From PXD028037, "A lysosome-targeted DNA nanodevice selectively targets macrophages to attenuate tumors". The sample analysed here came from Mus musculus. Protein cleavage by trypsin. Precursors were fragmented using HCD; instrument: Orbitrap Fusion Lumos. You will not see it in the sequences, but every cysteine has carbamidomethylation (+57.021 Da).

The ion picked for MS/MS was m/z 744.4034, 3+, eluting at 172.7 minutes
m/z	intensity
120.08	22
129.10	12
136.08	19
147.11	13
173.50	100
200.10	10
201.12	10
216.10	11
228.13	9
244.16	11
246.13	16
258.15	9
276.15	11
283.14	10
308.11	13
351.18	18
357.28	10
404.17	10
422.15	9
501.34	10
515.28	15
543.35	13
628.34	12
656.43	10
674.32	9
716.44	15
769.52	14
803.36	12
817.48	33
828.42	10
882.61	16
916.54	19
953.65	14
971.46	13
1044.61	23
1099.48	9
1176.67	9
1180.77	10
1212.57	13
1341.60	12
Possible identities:
#1 CLSALEELGTLQVTSQILQK (probable, 90%)
Calculated mass: 2230.1879 Da
Error: +0.2 ppm
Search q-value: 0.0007
Protein match: Hepatoma-derived growth factor-related protein 2 (Hdgfl2, Q3UMU9)
Residues: 492-511
Precursor neutral mass: 2230.188 Da
Order not fixed by the main ion series: C1-E6, L8-L11, T14-Q16, I17-Q19
Peak identities: 817.48 [y7+]; 1044.61 [y9+]; 916.54 [y8+]; 246.13 [a2+]; 147.11 [y1+]; 803.36 [b7+]; 129.10 [y1-H2O+]; 501.34 [y4+]; 258.15 [y2-NH3+]; 674.32 [b6+]